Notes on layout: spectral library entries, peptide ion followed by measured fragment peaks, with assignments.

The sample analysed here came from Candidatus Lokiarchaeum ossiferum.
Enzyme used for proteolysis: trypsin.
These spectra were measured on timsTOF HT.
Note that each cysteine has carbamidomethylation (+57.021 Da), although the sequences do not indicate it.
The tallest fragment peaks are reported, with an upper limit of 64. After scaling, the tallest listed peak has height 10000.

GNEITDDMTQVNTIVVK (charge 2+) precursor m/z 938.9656
* (243.129,2070)
* (246.180,1261) y2
* (301.102,1196)
* (301.112,2563) b3
* (345.248,4670) y3
* (354.163,1884)
* (372.175,10000)
* (402.159,1214)
* (402.167,1032)
* (414.196,3489) b4
* (439.253,2298)
* (457.269,1139)
* (459.339,1038)
* (467.245,1028)
* (485.259,3518)
* (489.261,1535)
* (489.272,954)
* (602.350,3656)
* (630.273,2453) b6
* (631.264,1014)
* (673.429,3663) y6
* (696.814,963)
* (697.332,1149)
* (745.299,1656) b7
* (753.374,2954)
* (753.873,7811)
* (772.481,1010) y7
* (772.505,1135)
* (775.497,1024)
* (784.325,949)
* (788.454,2340)
* (789.420,1531)
* (817.894,3588)
* (858.936,1032)
* (860.337,954)
* (873.374,959)
* (877.335,1317)
* (879.640,954)
* (900.548,1768) y8
* (921.966,1187)
* (929.950,4070)
* (929.963,1507) parent-H2O²⁺
* (929.975,1489)
* (937.056,1280)
* (942.375,968)
* (977.372,977) b9
* (1001.605,4340) y9
* (1004.535,3405)
* (1005.523,1233)
* (1067.053,1131)
* (1075.580,1135)
* (1076.569,1089)
* (1162.582,2740)
* (1163.605,968)
* (1247.683,977) y11
* (1362.690,2400) y12
* (1392.636,2977)
* (1392.656,1200)
* (1392.674,1052)
* (1393.651,3354)
* (1463.712,1131)
* (1463.742,1521) y13
* (1464.757,2211) y13 iso1
* (1505.721,1056)
Match probability: 99%

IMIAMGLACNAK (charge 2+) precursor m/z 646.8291
* (217.136,506) a2
* (245.128,3269)
* (245.135,684) b2
* (246.127,602)
* (302.147,1399)
* (303.169,527)
* (315.142,680)
* (316.167,501) int MIA
* (336.139,641)
* (358.217,1438) b3
* (390.221,846)
* (419.231,776)
* (429.254,2001) b4
* (429.267,593)
* (431.723,741)
* (432.703,759) y8²⁺
* (444.233,693)
* (458.274,510)
* (464.731,754)
* (484.295,501)
* (492.219,702) y4
* (492.229,588)
* (499.255,710)
* (507.233,527)
* (519.311,968)
* (532.299,645)
* (558.268,562)
* (559.816,593)
* (563.257,1670) y5
* (580.272,510)
* (583.281,554)
* (603.331,545)
* (628.657,702)
* (637.791,519)
* (638.217,510)
* (640.348,732)
* (648.858,1743)
* (673.274,619)
* (675.343,519)
* (676.352,1530) y6
* (709.341,671)
* (717.361,540)
* (733.338,1329)
* (733.365,10000) y7
* (733.382,680)
* (734.385,684)
* (822.403,501)
* (864.399,3164) y8
* (864.417,2419)
* (866.398,745)
* (906.483,615)
* (917.457,759)
* (919.402,584)
* (935.422,933)
* (935.444,7104) y9
* (935.470,540)
* (937.422,606)
* (961.452,615) b9
* (1016.536,567)
* (1036.560,767)
* (1048.531,3584) y10
* (1049.521,911)
* (1051.504,510)
* (1179.566,1168) y11
Match probability: 99%

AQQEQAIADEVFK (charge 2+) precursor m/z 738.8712
* (368.214,1859)
* (422.133,1677)
* (433.190,2820)
* (438.206,1443)
* (454.253,2104)
* (467.235,3569)
* (469.236,1506)
* (474.737,1688)
* (475.742,2329)
* (499.159,1453)
* (532.288,1538)
* (559.195,2051)
* (565.975,1720)
* (573.631,1495)
* (583.335,1859)
* (621.967,2457)
* (622.316,1495)
* (622.642,1742)
* (622.835,1453)
* (623.273,1805)
* (623.326,6079)
* (629.620,2169)
* (629.795,1805)
* (630.324,1581) y11-H2O²⁺
* (631.285,2126)
* (632.272,2905)
* (637.323,1635) y5
* (639.837,1453)
* (652.411,1763)
* (656.297,1443) b6
* (675.343,1794)
* (680.318,1677)
* (683.263,1614)
* (694.849,3044) y12-NH3²⁺
* (708.347,3430)
* (708.365,2971) y6
* (718.837,1742)
* (727.349,1837)
* (727.476,2212)
* (730.362,1731) parent-NH3²⁺
* (730.865,2084) parent-NH3²⁺ iso1
* (730.905,2222)
* (731.353,4487)
* (763.339,1742)
* (769.397,1902) b7
* (813.242,1635)
* (821.436,6152) y7
* (852.404,1486)
* (858.714,1475)
* (862.147,1987)
* (892.471,2607) y8
* (892.484,1774)
* (893.475,2703) y8 iso1
* (902.496,1453)
* (906.470,3484)
* (907.492,10000)
* (933.472,2073)
* (940.969,3760)
* (941.547,1656)
* (948.477,1614)
* (988.381,2084)
* (1020.552,1816) y9
* (1149.585,5449) y10
* (1277.640,2084) y11
Match probability: 99%

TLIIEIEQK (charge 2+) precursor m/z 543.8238
* (187.146,815) a2
* (200.184,366)
* (242.155,209)
* (257.154,381)
* (258.139,273)
* (258.145,362) y2-NH3
* (259.088,179)
* (326.210,187)
* (328.217,479)
* (329.227,187)
* (351.162,243)
* (369.181,221)
* (371.188,860)
* (372.175,241) int EIE
* (386.195,247)
* (386.208,668)
* (390.205,192)
* (401.172,273)
* (404.201,181)
* (404.214,577) y3
* (441.305,541) b4
* (457.259,213)
* (457.274,262)
* (458.270,192)
* (485.268,388)
* (487.299,192)
* (493.299,285) y8²⁺
* (493.312,464)
* (499.288,311) y4-H2O
* (500.227,432)
* (501.219,334)
* (502.283,228)
* (517.297,2563) y4
* (517.309,196)
* (552.331,253)
* (570.334,260)
* (571.357,249)
* (586.331,264)
* (597.352,187)
* (598.337,385)
* (598.356,187)
* (599.320,302)
* (602.371,334)
* (613.308,587)
* (613.331,217)
* (628.329,754) y5-H2O
* (640.310,241)
* (646.341,4990) y5
* (647.335,1235)
* (647.355,234)
* (665.399,326)
* (724.389,200)
* (726.402,415)
* (742.409,294)
* (759.424,10000) y6
* (775.386,181)
* (794.456,196)
* (855.490,285) y7-NH3
* (872.325,296)
* (872.473,194)
* (872.509,7109) y7
* (873.494,767)
* (873.526,916)
* (972.551,238)
Match probability: 99%